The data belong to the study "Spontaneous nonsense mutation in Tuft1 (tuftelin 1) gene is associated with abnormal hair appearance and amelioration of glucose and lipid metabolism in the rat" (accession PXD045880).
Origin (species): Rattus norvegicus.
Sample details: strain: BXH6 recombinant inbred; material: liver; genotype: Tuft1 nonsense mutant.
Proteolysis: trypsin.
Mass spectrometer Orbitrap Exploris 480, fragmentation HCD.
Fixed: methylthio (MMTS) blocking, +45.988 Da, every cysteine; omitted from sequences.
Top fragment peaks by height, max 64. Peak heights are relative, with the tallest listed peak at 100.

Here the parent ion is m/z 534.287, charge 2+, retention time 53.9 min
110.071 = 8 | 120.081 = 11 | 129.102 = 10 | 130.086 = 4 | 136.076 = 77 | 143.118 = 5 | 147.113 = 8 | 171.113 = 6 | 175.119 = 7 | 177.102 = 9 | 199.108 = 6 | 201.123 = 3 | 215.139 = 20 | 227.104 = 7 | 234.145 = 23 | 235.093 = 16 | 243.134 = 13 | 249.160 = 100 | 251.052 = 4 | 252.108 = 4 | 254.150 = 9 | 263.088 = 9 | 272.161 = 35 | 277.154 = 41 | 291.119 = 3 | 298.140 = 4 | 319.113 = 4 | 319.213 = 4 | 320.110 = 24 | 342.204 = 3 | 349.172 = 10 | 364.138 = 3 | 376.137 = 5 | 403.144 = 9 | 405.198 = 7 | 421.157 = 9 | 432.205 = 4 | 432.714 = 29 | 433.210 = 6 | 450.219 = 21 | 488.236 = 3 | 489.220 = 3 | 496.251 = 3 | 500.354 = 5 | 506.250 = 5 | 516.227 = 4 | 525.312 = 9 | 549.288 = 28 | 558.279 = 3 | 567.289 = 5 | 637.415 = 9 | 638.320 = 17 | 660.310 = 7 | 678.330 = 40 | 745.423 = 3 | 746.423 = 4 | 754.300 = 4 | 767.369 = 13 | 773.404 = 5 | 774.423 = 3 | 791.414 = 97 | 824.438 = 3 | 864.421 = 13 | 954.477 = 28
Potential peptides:
  LYLEVTDSK	99%
Modified residues: none; Formula: C48H78N10O17; Share of listed intensity explained: 60%; Backbone bonds with an ion: 8 of 8; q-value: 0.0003; Source protein: General vesicular transport factor p115 (Uso1, P41542); Location: 895-903; Order not fixed by the main ion series: none
Ion assignments: 129.102 [y1-H2O+] | 130.086 [y1-NH3+] | 136.076 [immonium Y] | 147.113 [y1+] | 201.123 [int. VT] | 215.139 [int. LE-CO] | 234.145 [y2+] | 243.134 [int. LE] | 249.160 [a2+] | 277.154 [b2+] | 342.204 [int. LEV] | 349.172 [y3+] | 432.205 [y4-H2O+] | 450.219 [y4+] | 549.288 [y5+] | 678.330 [y6+] | 773.404 [y7-H2O+] | 791.414 [y7+] | 954.477 [y8+]